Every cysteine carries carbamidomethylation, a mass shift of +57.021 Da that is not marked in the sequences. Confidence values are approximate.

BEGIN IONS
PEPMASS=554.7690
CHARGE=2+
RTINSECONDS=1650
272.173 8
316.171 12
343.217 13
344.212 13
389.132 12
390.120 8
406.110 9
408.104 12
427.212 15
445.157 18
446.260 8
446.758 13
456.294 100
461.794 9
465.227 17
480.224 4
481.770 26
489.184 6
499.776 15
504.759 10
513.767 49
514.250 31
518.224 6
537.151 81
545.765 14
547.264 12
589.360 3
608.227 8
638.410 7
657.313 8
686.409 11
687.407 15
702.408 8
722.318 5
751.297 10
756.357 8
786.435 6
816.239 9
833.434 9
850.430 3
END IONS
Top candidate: QM(ox)M(ox)MVLAPR
ID confidence: 50%
Next best: QM(ox)MM(ox)VLAPR - 35%; QMM(ox)M(ox)VLAPR - 10%
Positional isomers that this scan does not fully resolve.
Protein's organism: Brucella abortus
Measured neutral mass: 1107.523 Da
What each peak is (top candidate): 456.29 [y4], 537.15 [b4-NH3], 545.77 [prec-H2O++], 686.41 [y6], 406.11 [b3-NH3], 833.43 [y7], 272.17 [y2]

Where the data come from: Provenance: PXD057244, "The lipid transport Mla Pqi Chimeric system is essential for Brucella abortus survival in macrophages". Material from Brucella abortus was analysed. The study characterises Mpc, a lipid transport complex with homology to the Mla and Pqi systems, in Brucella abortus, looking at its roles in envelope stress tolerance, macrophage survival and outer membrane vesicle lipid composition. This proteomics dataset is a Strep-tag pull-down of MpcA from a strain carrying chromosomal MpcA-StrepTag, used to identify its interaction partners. Sample conditions: material: cell lysate; extract: Strep-tag affinity pull-down of MpcA (MagStrep XT beads). Digestion protease: trypsin. Run on timsTOF Pro.